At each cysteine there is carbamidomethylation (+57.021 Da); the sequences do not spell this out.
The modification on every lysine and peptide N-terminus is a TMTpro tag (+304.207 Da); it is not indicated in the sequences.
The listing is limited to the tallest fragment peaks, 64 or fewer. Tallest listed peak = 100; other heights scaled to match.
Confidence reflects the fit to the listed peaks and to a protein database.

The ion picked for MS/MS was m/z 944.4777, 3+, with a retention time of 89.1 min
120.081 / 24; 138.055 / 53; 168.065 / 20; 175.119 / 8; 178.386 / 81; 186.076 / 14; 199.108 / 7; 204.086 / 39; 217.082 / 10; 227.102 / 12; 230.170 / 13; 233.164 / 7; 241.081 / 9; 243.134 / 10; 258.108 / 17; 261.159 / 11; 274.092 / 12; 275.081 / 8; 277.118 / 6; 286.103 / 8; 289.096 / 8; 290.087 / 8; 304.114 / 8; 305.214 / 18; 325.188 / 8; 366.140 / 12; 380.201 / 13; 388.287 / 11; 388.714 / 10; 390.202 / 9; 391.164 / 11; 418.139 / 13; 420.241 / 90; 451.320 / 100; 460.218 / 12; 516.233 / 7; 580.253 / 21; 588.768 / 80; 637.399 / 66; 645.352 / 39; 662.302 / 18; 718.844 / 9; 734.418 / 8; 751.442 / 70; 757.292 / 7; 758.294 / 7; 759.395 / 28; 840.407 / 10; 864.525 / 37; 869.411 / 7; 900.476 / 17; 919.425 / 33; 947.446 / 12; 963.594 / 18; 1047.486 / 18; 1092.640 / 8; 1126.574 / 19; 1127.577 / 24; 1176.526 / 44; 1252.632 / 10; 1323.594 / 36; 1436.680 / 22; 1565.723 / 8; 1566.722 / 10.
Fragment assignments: 451.320 = y1, 420.241 = b1, 751.442 = y3, 637.399 = y2, 1176.526 = b7, 645.352 = b3, 864.525 = y4, 1323.594 = b8, 919.425 = b5, 759.395 = b4, 120.081 = imm F, 1436.680 = b9, 305.214 = cleaved tag, 963.594 = y5, 1047.486 = b6, 258.108 = internal-QE, 418.139 = internal-CQE, 261.159 = internal-FL, 243.134 = internal-LE, 217.082 = internal-ES, 1566.722 = b10 13C, 390.202 = internal-EFL, 289.096 = internal-CQ, 304.114 = internal-ESS, 1565.723 = b10, 734.418 = y3-NH3, 275.081 = internal-NC, 1092.640 = y6, 286.103 = internal-ESS-H2O, 233.164 = internal-FL-CO, 757.292 = internal-PQNCQE, 277.118 = internal-EF
Suggested sequence: DPQNCQEFLESSEVINWK (confidence 99%)
Molecular formula: C112[13C]14H193N27[15N]4O40S; Calculated monoisotopic mass: 2830.4093 Da; Precursor error: +0.7 ppm; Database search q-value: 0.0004; From protein: Glycine N-acyltransferase (Glyat, Q91XE0); Residues whose order the peaks leave open: P2-Q3

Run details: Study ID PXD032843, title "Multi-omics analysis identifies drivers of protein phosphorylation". Organism of origin: Mus musculus. Conditions of this sample: strain: Collaborative Cross strains (mixed in multiplex); material: kidney; treatment: fasted 6 hours; extract: Fe-NTA phosphopeptide enrichment; multiplexed samples: male and female mice of 58 Collaborative Cross strains plus pooled reference. The proteins were cleaved with trypsin. Fragmented by HCD.